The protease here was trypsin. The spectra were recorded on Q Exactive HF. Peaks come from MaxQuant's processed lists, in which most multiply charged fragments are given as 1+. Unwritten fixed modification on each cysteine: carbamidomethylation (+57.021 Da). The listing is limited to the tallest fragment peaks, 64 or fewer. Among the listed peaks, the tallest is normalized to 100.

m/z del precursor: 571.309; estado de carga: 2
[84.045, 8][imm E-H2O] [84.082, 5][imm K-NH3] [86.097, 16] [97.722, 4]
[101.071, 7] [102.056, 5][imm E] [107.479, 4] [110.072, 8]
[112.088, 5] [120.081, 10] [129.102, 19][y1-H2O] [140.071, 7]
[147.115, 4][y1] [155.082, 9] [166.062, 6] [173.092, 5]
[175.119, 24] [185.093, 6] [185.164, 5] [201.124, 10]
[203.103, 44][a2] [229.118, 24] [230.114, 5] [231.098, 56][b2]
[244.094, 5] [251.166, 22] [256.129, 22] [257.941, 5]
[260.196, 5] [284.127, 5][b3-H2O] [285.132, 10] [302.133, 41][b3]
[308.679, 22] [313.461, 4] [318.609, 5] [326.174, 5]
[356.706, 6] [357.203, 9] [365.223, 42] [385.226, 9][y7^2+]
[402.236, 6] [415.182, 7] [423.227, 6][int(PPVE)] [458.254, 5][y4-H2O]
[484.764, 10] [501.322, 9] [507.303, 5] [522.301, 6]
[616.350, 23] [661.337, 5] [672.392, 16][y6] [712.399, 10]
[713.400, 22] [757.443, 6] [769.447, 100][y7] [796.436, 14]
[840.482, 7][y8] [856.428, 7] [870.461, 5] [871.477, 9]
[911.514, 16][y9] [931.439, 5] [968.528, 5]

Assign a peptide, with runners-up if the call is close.
TEAAPPVEVTK (very high)

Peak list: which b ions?
b2 and b3.

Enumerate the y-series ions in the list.
y1, y6, y7, y8 and y9.